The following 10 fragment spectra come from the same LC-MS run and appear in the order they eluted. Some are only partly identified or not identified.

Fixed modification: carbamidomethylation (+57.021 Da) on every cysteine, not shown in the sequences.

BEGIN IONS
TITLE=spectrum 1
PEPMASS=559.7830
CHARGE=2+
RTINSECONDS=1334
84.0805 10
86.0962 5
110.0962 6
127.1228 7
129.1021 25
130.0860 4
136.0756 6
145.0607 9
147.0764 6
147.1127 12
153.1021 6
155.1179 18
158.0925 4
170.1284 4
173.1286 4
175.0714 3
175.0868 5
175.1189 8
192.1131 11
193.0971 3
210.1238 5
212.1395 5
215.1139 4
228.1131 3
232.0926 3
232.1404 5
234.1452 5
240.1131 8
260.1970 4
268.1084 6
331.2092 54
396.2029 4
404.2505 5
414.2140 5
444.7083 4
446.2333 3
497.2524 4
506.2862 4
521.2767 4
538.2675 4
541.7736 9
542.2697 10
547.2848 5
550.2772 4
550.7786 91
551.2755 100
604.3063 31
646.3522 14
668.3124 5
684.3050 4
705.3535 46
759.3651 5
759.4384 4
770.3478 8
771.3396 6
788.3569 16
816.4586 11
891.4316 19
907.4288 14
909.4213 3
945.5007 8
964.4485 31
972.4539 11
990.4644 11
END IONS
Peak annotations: -
Suggested sequence: no peptide assigned
Observed mass: 1117.551 Da

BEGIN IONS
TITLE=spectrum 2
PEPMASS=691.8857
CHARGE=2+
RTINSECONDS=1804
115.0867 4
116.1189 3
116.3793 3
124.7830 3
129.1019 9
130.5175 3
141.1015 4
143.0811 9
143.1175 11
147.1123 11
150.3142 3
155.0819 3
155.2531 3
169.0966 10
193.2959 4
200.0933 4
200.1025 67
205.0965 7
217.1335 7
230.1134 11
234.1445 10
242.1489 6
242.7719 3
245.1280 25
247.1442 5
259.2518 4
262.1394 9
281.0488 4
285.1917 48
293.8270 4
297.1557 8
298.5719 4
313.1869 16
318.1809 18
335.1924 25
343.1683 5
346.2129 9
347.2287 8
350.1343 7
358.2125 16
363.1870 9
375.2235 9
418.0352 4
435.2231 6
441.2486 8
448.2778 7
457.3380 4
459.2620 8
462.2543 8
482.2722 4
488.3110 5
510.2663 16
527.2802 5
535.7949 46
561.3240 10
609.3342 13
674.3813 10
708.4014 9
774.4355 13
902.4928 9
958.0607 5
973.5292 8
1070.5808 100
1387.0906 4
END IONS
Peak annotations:
115.0867 → a2
129.1019 → y1-H2O
141.1015 → internal-PA-CO
143.0811 → b2
147.1123 → y1
169.0966 → internal-PA
200.1025 → b3
242.1489 → internal-AGL
285.1917 → a4
297.1557 → internal-PAQ
313.1869 → b4
363.1870 → y3
462.2543 → y4
510.2663 → internal-PAQNV
527.2802 → y10-NH3++
535.7949 → y10++
561.3240 → y5
609.3342 → b7
774.4355 → y7
902.4928 → y8
973.5292 → y9
1070.5808 → y10
Suggested sequence: AAGLPAQNVVVSEK
Match confidence: confident
Modifications: none; Formula: C60H103N17O20; Error: +0.2 ppm; Observed mass: 1381.757 Da

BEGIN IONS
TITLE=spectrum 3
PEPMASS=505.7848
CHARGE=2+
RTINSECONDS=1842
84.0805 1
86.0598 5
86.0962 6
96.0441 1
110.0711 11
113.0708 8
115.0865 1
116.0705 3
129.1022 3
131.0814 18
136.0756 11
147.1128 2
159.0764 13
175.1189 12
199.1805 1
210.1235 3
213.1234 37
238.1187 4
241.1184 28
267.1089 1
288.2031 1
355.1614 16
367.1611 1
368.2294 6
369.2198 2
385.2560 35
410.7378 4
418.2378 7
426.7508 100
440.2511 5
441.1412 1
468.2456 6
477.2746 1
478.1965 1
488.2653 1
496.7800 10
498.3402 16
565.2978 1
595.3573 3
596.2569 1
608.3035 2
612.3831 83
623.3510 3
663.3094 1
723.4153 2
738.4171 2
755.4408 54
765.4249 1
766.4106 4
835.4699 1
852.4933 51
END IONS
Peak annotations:
86.0962 → immonium L/I
131.0814 → a2
159.0764 → b2
175.1189 → y1
213.1234 → internal-PE[Methyl]-CO
238.1187 → b3-H2O
241.1184 → internal-PE[Methyl]
288.2031 → y2
355.1614 → internal-PE[Methyl]N
368.2294 → y3-NH3
369.2198 → y6-H2O++
385.2560 → y3
418.2378 → y7-NH3++
426.7508 → y7++
468.2456 → internal-PE[Methyl]NL
477.2746 → y8++
496.7800 → precursor-H2O++
498.3402 → y4
565.2978 → internal-PE[Methyl]NLP
595.3573 → y5-NH3
608.3035 → b6-H2O
612.3831 → y5
738.4171 → y6-NH3
755.4408 → y6
835.4699 → y7-NH3
852.4933 → y7
Suggested sequence: GTPE[Methyl]NLPIR
Match confidence: fairly confident
Modifications: methylation on E4; Formula: C44H75N13O14; Error: -0.6 ppm; Observed mass: 1009.555 Da

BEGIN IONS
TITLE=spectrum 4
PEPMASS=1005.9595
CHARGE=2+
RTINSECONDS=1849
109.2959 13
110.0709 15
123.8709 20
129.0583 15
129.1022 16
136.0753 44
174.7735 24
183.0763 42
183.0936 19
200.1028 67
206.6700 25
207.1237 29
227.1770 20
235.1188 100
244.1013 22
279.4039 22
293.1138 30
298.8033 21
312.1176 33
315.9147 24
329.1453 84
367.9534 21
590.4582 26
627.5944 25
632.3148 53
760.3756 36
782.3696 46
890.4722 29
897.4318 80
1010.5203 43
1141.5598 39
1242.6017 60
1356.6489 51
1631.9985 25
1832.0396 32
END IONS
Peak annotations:
110.0709 → immonium H
136.0753 → immonium Y
183.0763 → b2-NH3
200.1028 → b2
235.1188 → y2-H2O
293.1138 → internal-EY
312.1176 → b3-NH3
329.1453 → b3
632.3148 → y7
760.3756 → y8
897.4318 → y9
1010.5203 → y10
1141.5598 → y11
1242.6017 → y12
1356.6489 → y13
Suggested sequence: AQEYYNTMLHQGGPAPHP
Match confidence: confident
Modifications: none; Formula: C89H127N25O27S; Error: -0.5 ppm; Observed mass: 2009.904 Da

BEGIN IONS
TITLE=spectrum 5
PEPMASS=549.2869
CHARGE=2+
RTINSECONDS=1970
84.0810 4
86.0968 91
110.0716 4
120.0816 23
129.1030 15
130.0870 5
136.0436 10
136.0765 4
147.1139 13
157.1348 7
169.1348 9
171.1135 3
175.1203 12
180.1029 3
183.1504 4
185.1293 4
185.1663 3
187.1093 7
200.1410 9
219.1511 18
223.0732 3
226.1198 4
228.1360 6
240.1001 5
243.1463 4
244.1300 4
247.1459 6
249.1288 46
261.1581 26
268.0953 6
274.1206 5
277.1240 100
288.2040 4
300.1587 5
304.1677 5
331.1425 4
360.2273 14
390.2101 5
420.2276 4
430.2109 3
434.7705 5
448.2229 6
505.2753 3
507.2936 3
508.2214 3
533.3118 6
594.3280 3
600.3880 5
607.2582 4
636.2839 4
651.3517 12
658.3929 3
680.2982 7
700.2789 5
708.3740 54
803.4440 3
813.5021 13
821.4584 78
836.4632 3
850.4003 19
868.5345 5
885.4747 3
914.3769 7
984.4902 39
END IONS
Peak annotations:
84.0810 → immonium K-NH3
86.0968 → immonium L/I
120.0816 → immonium F
129.1030 → y1-H2O
130.0870 → y1-NH3
147.1139 → y1
171.1135 → internal-LG
219.1511 → internal-FV-CO
228.1360 → internal-LGG
243.1463 → y2-H2O
244.1300 → y2-NH3
247.1459 → internal-FV
249.1288 → a2
261.1581 → y2
277.1240 → b2
360.2273 → y3
390.2101 → b3
448.2229 → internal-SFVN
507.2936 → y4
594.3280 → y5
651.3517 → y6
708.3740 → y7
803.4440 → y8-H2O
821.4584 → y8
984.4902 → y9
Suggested sequence: IM[Dioxidation]LGGSFVNK
Match confidence: fairly confident
Modifications: dioxidation on M2; Formula: C48H80N12O15S; Error: +0.5 ppm; Observed mass: 1096.559 Da

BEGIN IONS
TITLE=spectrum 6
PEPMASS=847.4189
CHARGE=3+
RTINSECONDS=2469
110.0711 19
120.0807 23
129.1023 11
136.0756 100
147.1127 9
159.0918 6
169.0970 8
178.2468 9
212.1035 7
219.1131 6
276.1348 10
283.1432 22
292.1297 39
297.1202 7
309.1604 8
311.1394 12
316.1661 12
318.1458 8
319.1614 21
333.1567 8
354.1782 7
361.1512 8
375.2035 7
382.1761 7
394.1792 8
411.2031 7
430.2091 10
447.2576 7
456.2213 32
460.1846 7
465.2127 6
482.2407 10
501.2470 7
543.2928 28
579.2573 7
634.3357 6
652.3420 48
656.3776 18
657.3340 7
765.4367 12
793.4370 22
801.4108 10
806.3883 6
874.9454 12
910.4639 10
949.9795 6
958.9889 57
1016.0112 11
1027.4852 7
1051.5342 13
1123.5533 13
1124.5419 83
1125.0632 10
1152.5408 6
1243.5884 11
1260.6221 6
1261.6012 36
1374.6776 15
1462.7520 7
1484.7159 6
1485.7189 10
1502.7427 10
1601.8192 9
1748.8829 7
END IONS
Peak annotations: -
Suggested sequence: no reliable match
Observed mass: 2539.235 Da

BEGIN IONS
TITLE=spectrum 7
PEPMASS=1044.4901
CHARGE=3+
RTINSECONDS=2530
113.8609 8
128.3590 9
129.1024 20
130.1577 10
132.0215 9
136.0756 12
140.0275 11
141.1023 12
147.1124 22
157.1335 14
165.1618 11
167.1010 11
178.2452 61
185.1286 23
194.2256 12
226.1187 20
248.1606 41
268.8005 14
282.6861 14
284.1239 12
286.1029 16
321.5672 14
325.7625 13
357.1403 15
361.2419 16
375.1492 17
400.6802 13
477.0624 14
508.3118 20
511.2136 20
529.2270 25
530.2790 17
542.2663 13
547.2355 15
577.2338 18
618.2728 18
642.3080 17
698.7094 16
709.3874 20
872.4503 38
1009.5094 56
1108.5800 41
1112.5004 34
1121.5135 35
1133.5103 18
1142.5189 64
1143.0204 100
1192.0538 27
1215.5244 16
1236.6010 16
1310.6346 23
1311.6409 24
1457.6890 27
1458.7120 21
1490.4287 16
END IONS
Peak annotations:
129.1024 → y1-H2O
136.0756 → immonium Y
147.1124 → y1
157.1335 → a2
185.1286 → b2
248.1606 → y2
361.2419 → y3
375.1492 → internal-ASSE
508.3118 → y4
642.3080 → b7-H2O
709.3874 → y6
872.4503 → y7
1009.5094 → y8
1108.5800 → y9
1310.6346 → y11
1311.6409 → y11 M+1
1457.6890 → y12
Suggested sequence: IASSEATAVPAHTGESYFSDVHYNSFITK via the M+2 peak
Match confidence: fairly confident
Modifications: none; Formula: C140H205N35O47; Observed mass: 3130.448 Da (M+2 peak)

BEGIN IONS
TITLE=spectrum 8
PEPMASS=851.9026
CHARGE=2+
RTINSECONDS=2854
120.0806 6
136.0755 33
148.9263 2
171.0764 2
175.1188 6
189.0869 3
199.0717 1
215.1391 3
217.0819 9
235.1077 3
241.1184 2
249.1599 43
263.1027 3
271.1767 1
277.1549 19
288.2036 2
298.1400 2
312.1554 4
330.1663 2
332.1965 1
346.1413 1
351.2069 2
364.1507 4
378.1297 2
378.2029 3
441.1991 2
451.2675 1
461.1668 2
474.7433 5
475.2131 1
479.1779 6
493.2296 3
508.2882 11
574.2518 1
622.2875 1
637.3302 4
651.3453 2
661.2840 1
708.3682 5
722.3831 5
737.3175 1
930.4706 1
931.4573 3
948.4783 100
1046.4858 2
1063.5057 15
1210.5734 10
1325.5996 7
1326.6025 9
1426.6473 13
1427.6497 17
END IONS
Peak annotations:
120.0806 → immonium F
136.0755 → immonium Y
175.1188 → y1
189.0869 → internal-TD-CO
199.0717 → internal-TD-H2O
215.1391 → internal-LT
217.0819 → internal-TD
235.1077 → internal-DF-CO
241.1184 → internal-PE[Methyl]
249.1599 → a2
263.1027 → internal-DF
271.1767 → y2-NH3
277.1549 → b2
288.2036 → y2
312.1554 → internal-PE[Methyl]A
330.1663 → internal-LTD
346.1413 → internal-TDF-H2O
364.1507 → internal-TDF
378.1297 → internal-DFD
378.2029 → b3
441.1991 → internal-PE[Methyl]AE
451.2675 → y3
474.7433 → y8++
479.1779 → internal-TDFD
493.2296 → b4
508.2882 → y4
622.2875 → b5-H2O
637.3302 → y5
661.2840 → internal-PE[Methyl]AEGY
708.3682 → y6
737.3175 → b6-H2O
930.4706 → y8-H2O
931.4573 → y8-NH3
948.4783 → y8
1046.4858 → y9-NH3
1063.5057 → y9
1210.5734 → y10
1325.5996 → y11
1326.6025 → y11 M+1
1426.6473 → y12
1427.6497 → y12 M+1
Suggested sequence: YLTDFDPE[Methyl]AEGYLR
Match confidence: tentative
Runners-up: YLTDFDPEAE[Methyl]GYLR (tentative)
The fragments leave the site open.
Observed mass: 1701.791 Da

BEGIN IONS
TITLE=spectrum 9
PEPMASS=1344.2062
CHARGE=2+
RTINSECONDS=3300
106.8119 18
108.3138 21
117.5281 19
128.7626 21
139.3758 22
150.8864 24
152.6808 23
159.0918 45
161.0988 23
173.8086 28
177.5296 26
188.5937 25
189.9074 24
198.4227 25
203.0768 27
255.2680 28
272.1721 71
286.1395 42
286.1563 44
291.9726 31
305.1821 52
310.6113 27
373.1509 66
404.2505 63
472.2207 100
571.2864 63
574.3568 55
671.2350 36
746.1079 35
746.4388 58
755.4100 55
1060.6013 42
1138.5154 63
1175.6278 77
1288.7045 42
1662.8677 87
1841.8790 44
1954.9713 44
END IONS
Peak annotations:
159.0918 → immonium W
286.1395 → b3
286.1563 → internal-WV
305.1821 → y3
373.1509 → internal-GEW
404.2505 → y4
472.2207 → b4
571.2864 → b5
574.3568 → y6
746.4388 → y8
755.4100 → b7
1060.6013 → y11
1175.6278 → y12
1288.7045 → y13
1662.8677 → y16
Suggested sequence: VGEWVIAVGNPYNLN[Deamidated]NTVTAGIVSAK
Match confidence: fairly confident
Modifications: deamidation on N15; Formula: C121H191N31O38; Error: +0.5 ppm; Observed mass: 2686.398 Da

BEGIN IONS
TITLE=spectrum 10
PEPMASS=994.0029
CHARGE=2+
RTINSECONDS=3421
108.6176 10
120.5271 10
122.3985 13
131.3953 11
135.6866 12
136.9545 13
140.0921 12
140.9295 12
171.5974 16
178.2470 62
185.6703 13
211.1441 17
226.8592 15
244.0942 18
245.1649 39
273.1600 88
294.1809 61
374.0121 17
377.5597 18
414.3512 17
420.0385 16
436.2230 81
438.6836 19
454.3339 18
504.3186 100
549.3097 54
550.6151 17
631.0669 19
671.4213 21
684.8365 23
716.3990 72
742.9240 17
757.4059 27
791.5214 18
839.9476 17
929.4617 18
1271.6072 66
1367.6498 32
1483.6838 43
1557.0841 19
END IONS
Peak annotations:
211.1441 → internal-PL
245.1649 → a2
273.1600 → b2
294.1809 → y2
436.2230 → b3
504.3186 → y4
549.3097 → b4
684.8365 → b13++
716.3990 → y6
757.4059 → b6
929.4617 → b8
1271.6072 → b12
1367.6498 → y13
1483.6838 → b14
Suggested sequence: [Delta:H(2)C(2)]-VFYLAHGDGLGDPDPLFK
Match confidence: fairly confident
Modifications: an acetaldehyde adduct on the N-terminus; Error: +1.3 ppm; Observed mass: 1985.991 Da

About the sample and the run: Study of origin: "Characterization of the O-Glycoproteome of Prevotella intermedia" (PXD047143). Sampled organism(s): Prevotella intermedia ATCC 25611 = DSM 20706. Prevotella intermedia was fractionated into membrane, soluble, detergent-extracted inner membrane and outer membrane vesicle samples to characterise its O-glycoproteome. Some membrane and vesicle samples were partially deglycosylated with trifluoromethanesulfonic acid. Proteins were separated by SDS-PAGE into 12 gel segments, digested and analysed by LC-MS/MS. Recorded for this sample: strain: ATCC 25611. Peptides were generated by digestion with trypsin. Source instrument: Orbitrap Fusion Lumos.